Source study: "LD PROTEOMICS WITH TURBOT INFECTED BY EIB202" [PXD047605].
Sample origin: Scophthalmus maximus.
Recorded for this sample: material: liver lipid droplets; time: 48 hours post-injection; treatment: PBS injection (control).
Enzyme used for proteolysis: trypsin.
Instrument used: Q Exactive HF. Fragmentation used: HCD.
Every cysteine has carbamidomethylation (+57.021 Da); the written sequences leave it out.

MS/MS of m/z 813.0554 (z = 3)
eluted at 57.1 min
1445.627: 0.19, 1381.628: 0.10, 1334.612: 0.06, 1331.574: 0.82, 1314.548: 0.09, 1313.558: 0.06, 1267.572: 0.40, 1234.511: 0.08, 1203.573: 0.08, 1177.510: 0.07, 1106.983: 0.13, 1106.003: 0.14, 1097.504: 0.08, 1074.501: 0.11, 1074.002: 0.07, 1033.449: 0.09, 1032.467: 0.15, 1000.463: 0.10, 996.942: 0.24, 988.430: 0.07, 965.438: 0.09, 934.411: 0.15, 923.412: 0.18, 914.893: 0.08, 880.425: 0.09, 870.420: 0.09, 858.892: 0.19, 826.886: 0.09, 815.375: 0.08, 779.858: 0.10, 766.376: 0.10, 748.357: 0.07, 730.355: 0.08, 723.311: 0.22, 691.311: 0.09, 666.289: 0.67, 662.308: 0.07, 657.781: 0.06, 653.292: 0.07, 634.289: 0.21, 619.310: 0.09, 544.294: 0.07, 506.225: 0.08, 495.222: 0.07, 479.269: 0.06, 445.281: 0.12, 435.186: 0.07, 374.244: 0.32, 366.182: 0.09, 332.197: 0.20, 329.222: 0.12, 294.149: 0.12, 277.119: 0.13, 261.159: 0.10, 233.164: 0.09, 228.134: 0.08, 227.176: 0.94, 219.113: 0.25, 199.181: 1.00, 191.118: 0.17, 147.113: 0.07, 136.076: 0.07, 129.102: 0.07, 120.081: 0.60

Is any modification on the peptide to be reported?
Affirmative: oxidation on M16 and oxidation on M21.

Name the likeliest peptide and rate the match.
ILFAFESALNPGNEGM(ox)GEHLM(ox)K
ID confidence: very strong

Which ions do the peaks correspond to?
{"a2": 199.181, "b2": 227.176, "y12": 1331.574, "y12++": 666.289, "immonium F": 120.081, "y12-CH4SO": 1267.572, "b3": 374.244, "internal-FA": 219.113, "y18++": 996.942, "y13++": 723.311, "y12-CH4SO++": 634.289, "internal-LFA": 332.197, "y13": 1445.627, "y16++": 858.892, "y17++": 923.412, "internal-FA-CO": 191.118, "y8": 934.411, "y19++": 1032.467, "y20++": 1106.003, "y2-NH3": 277.119, "y2": 294.149, "b4": 445.281, "y20-CH4SO++ M+1": 1074.501, "internal-LF": 261.159, "y14++": 779.858, "y19-CH4SO++": 1000.463, "y13-CH4SO": 1381.628, "internal-FAF": 366.182, "y16-CH4SO++": 826.886, "y8-CH4SO": 870.420, "internal-LF-CO": 233.164, "y12-NH3": 1314.548, "y13-CH4SO++": 691.311, "y11": 1234.511, "y17-NH3++": 914.893, "y6": 730.355, "y15++": 815.375, "internal-LN": 228.134, "y20-CH4SO++": 1074.002, "y4": 544.294, "y10": 1177.510, "y1-H2O": 129.102, "y1": 147.113, "internal-AFES": 435.186, "internal-FAFE": 495.222, "y18-NH3++": 988.430, "y12-H2O": 1313.558, "y12-NH3++": 657.781, "internal-LFAF": 479.269}

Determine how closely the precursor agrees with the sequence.
Theoretical m/z 813.0557; mass error -0.4 ppm.

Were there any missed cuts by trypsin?
No, none.

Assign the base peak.
Ion: a2. m/z: 199.181. Corresponds to the first 2 residues (IL), charge 1+, minus CO.

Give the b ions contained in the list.
b2, b3 and b4.